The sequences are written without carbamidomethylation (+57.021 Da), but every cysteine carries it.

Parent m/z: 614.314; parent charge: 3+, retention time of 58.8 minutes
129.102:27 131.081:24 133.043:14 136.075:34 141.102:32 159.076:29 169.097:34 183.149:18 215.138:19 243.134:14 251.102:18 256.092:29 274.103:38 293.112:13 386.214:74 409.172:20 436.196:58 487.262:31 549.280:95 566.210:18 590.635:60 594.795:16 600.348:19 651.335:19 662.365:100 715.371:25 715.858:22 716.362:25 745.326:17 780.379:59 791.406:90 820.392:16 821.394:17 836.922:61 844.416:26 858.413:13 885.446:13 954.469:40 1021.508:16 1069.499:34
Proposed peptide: APLEELSEKEDLTPGGR
Estimated probability: 0.99
Chemical formula: C78H129N21O30 | Matched intensity: 39% | Bonds covered: 11 of 16 | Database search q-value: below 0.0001 | Measured neutral mass: 1839.920 Da | Residues whose order the peaks leave open: S7-K9, P14-R17
Peak annotations: 141.102 a2 | 169.097 b2 | 386.214 y4 | 487.262 y5 | 590.635 y16^3 | 594.795 y11^2 | 600.348 y6 | 651.335 y12^2 | 715.371 y7 | 715.858 y13^2 | 716.362 y13^2+i | 780.379 y14^2 | 836.922 y15^2 | 844.416 y8 | 885.446 y16^2
Probably co-isolated: ASDYEILTCR (2+, m/z 614.28): 159.076 b2 | 274.103 b3 | 436.196 y3 | 549.280 y4 | 566.210 b5 | 662.365 y5 | 791.406 y6 | 954.469 y7 | 1069.499 y8

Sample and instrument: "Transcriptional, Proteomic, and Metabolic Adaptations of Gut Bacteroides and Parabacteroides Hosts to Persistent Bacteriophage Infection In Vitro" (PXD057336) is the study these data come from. The digest was prepared with trypsin. Note that the data were acquired on Orbitrap Exploris 480 with HCD fragmentation.